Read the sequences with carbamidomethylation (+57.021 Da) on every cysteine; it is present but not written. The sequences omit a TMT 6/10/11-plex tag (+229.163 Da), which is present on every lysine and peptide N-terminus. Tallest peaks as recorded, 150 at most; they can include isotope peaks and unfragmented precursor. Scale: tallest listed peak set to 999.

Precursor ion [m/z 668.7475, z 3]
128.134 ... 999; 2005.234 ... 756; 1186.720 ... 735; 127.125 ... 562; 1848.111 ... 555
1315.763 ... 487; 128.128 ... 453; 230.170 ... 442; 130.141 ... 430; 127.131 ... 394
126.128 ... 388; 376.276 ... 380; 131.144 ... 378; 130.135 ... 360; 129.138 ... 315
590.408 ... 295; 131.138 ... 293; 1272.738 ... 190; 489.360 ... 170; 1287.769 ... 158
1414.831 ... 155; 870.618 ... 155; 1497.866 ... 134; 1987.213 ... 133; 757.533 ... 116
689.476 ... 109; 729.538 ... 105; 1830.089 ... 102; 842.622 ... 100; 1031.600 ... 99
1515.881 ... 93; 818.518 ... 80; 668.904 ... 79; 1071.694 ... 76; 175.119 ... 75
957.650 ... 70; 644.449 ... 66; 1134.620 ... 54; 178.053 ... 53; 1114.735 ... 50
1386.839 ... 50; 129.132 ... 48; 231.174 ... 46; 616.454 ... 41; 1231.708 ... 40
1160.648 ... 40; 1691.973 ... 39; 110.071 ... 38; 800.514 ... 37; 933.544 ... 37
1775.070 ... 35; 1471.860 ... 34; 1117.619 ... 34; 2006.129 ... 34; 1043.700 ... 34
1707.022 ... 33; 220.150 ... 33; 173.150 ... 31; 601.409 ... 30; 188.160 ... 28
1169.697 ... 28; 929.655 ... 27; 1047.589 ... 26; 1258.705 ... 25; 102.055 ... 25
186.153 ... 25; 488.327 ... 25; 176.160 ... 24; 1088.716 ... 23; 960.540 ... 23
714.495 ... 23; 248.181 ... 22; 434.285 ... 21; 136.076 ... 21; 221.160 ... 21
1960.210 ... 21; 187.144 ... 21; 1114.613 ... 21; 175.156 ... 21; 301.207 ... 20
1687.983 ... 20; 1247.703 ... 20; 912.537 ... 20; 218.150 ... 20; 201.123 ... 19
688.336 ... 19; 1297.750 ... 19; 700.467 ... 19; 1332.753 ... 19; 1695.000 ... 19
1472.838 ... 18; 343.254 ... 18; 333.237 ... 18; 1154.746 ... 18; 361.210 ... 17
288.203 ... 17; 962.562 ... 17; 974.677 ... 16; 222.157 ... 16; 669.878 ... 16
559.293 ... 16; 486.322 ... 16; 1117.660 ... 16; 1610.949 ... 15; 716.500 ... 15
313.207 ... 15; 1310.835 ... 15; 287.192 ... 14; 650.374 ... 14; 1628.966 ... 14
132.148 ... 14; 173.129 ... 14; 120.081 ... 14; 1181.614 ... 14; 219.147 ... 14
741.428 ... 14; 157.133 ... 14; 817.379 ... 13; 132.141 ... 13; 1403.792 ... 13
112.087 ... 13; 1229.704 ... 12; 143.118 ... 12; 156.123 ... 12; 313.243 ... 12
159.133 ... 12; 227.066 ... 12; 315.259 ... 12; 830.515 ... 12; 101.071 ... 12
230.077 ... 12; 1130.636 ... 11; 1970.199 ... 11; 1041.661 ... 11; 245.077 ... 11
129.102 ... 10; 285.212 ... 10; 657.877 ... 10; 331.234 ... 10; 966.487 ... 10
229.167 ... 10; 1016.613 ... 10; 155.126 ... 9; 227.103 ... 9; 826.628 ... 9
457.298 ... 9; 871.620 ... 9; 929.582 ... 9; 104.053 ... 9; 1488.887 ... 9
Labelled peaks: y1 +K (376.276); y2 +I (489.360); y3 +T (590.408); y4 +V (689.476); y5 +E (818.518); y6 +D (933.544); y7 +N (1047.589); y8 +S (1134.620); y9 +L (1247.703); b1 +G (287.192); b2 +K (644.449); b3 +L (757.533); b4 +L (870.618); b5 +S (957.650); b6 +N (1071.694); b7 +D (1186.720); b8 +E (1315.763); b9 +V (1414.831); b10 +T (1515.881); b11 +I (1628.966); y5-18 (800.514); y9-18 (1229.704); b7-17 (1169.697); b8-18 (1297.750); b10-18 (1497.866); b11-18 (1610.949); a2 (616.454); a3 (729.538); a4 (842.622); a5 (929.655); a6 (1043.700); a8 (1287.769); a9 (1386.839); internal LS-28 (173.129); internal LS (201.123); internal DE-18 (227.066); internal ND (230.077); internal DE (245.077); imm(E) (102.055); cleaved tag (230.170); tag reporter (126.128); tag reporter (127.125); tag reporter (127.131); tag reporter (128.128); tag reporter (128.134); tag reporter (129.132); tag reporter (129.138); tag reporter (130.135); tag reporter (130.141); tag reporter (131.138); tag reporter (131.144); tag reporter isotope (132.141); tag reporter isotope (132.148); cleaved tag isotope (231.174); b4 isotope (871.620)
Peptide matches:
1. GKLLSNDEVTIK [99%]
Modified residues: only the fixed ones; Formula: C81[13C]12H161N18[15N]3O26; Matched intensity: 71%; Organism: Homo sapiens; Measured neutral mass: 2003.221 Da; Order not fixed by the main ion series: none

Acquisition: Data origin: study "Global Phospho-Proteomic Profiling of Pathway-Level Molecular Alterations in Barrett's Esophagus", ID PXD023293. Source organism: Homo sapiens. The peptides result from digestion with trypsin. The spectra were recorded on Q Exactive HF-X. Where isotope peaks gave a fragment's charge, it was converted to its singly charged m/z.